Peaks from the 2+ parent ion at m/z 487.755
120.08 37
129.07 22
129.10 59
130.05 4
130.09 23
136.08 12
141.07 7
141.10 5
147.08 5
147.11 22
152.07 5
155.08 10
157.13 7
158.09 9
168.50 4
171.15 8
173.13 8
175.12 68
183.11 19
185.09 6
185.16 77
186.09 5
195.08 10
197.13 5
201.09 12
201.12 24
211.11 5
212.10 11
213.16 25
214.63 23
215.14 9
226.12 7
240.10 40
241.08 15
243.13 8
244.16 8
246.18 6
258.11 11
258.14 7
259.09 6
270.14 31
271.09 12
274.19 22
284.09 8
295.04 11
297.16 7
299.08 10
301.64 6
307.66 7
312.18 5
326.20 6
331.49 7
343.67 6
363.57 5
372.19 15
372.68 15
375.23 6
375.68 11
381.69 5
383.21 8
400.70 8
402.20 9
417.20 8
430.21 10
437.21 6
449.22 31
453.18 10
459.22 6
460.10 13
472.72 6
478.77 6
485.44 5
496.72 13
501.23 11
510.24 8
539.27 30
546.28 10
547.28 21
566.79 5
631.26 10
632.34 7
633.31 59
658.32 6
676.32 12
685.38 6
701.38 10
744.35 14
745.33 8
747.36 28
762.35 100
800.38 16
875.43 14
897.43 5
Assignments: 136.08 = imm Y, 158.09 = y1-NH3+, 175.12 = y1+, 185.16 = a2+, 213.16 = b2+, 312.18 = y2+, 372.68 = y6-H2O++, 383.21 = y3+, 400.70 = b7++, 546.28 = y4+, 633.31 = y5+, 744.35 = y6-H2O+, 745.33 = y6-NH3+, 762.35 = y6+, 800.38 = b7+, 875.43 = y7+
Potential peptides:
1. VIESYAHR 0.99
Molecular formula: C43H67N13O13
Calculated mass: 973.4981 Da
Backbone bonds with an ion: 7 of 7
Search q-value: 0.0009

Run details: Proteolysis: trypsin. How were the spectra acquired? On Q Exactive HF, using HCD.